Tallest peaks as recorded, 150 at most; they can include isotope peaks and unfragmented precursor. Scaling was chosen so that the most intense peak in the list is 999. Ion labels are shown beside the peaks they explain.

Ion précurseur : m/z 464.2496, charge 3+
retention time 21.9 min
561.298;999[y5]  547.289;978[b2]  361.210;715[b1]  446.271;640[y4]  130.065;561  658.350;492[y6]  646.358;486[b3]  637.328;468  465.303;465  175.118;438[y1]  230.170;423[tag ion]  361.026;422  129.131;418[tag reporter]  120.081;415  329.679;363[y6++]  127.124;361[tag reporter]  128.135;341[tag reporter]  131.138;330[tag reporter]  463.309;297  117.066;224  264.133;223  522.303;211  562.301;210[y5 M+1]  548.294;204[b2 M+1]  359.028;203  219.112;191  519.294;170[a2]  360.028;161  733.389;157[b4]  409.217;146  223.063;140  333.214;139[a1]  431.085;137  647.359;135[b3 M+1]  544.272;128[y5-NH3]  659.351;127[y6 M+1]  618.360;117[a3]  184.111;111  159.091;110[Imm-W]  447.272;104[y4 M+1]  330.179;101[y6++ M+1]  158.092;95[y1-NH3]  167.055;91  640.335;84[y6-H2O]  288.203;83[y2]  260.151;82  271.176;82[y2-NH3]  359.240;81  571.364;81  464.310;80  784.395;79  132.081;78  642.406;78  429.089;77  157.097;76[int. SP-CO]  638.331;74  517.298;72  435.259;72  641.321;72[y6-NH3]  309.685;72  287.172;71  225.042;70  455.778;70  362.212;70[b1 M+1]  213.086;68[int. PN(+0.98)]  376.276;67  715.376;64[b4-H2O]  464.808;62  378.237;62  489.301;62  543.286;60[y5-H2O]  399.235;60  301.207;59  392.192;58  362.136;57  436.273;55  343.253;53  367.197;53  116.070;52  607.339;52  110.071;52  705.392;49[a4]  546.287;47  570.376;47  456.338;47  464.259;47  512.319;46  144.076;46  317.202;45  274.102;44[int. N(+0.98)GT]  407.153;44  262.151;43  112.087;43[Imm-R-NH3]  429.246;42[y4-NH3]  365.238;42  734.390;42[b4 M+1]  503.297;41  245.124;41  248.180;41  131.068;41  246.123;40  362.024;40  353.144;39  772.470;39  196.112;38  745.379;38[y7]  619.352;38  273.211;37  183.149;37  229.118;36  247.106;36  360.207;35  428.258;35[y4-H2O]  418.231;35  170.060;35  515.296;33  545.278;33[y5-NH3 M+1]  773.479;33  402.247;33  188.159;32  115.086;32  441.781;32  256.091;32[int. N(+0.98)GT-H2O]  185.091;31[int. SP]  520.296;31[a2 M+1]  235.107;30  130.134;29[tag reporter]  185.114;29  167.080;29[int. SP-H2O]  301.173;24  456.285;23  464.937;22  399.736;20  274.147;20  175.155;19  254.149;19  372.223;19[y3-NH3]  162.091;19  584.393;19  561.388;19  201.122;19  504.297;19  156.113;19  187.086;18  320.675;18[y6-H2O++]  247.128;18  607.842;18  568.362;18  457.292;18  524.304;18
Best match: (+229.16)-MWVSPN(+0.98)GTIR
Probability: 99%
Not ruled out: none
PTMs: a TMT 6/10/11-plex tag on the N-terminus and deamidation on N6
Chemical formula: C59[13C]4H100N15[15N]O17S
Calculated mass: 1389.7278 Da
Precursor mass error: -0.6 ppm
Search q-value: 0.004
Observed mass: 1389.727 Da

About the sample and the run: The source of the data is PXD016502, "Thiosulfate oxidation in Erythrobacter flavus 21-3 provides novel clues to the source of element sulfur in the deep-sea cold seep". The sample analysed here came from Qipengyuania flava. Sample conditions: strain: 21-3; genome: CP032228; material: cells; genotype: wild type; medium: 2216E marine broth in artificial seawater. Cleavage enzyme: trypsin. The measurements used Q Exactive Plus as the mass spectrometer and HCD for fragmentation.